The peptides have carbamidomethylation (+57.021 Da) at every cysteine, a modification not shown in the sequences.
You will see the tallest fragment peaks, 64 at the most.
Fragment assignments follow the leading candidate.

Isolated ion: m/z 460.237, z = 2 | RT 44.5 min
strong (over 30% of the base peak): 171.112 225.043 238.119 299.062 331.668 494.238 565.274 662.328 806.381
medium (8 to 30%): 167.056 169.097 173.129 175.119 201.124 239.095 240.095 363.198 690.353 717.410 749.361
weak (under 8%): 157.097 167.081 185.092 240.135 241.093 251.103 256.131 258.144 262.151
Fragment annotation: 157.097 (internal SP-CO); 167.081 (internal SP-H2O); 169.097 (internal PA); 171.112 (b2); 175.119 (y1); 185.092 (internal SP); 238.119 (internal SPA-H2O); 240.135 (b3-H2O); 256.131 (internal SPA); 258.144 (b3); 262.151 (y2); 331.668 (y6^2+); 363.198 (y3); 494.238 (y4); 565.274 (y5); 662.328 (y6); 749.361 (y7); 806.381 (y8)
Top hit: LGSPAMTSR (confidence 0.99)
Modifications: none | Molecular formula: C37H66N12O13S | Monoisotopic mass: 918.4593 Da | Intensity explained: 73% | Bond coverage: 8 of 8

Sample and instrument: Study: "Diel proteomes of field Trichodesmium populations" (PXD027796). Conditions of this sample: organism: Trichodesmium; material: colonies of mixed morphology; setting: open ocean surface, subtropical Atlantic; extract: SDS protein extract, tryptic digest. The protease here was trypsin. Data acquired on Q Exactive HF.